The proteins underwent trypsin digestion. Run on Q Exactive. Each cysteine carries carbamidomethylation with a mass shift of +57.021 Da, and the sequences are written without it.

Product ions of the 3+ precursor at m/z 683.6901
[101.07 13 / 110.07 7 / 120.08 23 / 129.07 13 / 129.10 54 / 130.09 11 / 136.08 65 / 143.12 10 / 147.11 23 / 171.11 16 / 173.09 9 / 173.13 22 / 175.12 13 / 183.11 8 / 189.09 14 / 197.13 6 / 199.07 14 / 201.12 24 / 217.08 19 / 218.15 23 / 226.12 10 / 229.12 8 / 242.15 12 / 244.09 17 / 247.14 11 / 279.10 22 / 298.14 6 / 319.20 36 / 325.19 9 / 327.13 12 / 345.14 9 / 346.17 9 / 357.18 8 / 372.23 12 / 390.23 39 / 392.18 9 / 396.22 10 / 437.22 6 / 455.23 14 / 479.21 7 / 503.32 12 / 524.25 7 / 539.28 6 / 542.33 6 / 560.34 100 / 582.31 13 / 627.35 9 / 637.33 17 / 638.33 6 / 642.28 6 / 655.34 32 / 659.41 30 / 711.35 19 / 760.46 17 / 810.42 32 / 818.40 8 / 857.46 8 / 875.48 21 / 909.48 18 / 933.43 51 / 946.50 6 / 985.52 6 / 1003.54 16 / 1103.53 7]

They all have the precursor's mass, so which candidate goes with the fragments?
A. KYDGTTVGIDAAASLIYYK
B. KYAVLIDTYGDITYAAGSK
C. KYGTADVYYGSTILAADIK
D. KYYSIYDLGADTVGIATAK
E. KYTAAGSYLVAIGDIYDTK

Which one? D, KYYSIYDLGADTVGIATAK. Ion matches (b and y): 2 for A, 1 for B, 1 for C, 15 for D and 1 for E.

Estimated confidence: 0.99
Ion assignments: internal GA-CO = 101.07, internal GA = 129.07, y1-H2O = 129.10, y1-NH3 = 130.09, Y immonium = 136.08, internal LG-CO = 143.12, y1 = 147.11, internal LG = 171.11, internal AT = 173.09, internal DT-CO = 189.09, internal DT-H2O = 199.07, y2-NH3 = 201.12, internal DT = 217.08, y2 = 218.15, internal DL = 229.12, internal LGA = 242.15, internal GAD = 244.09, internal YD = 279.10, y3 = 319.20, internal YY = 327.13, internal GADT = 345.14, internal DLGA = 357.18, y4-H2O = 372.23, y4 = 390.23, internal IYD = 392.18, b3-H2O = 437.22, b3 = 455.23, internal SIYD = 479.21, y5 = 503.32, b4-H2O = 524.25, y6-H2O = 542.33, y6 = 560.34, b5-H2O = 637.33, b5 = 655.34, y7 = 659.41, y8 = 760.46, b6 = 818.40, y9-H2O = 857.46, y9 = 875.48, b7 = 933.43, y11-H2O = 985.52, y11 = 1003.54, b9 = 1103.53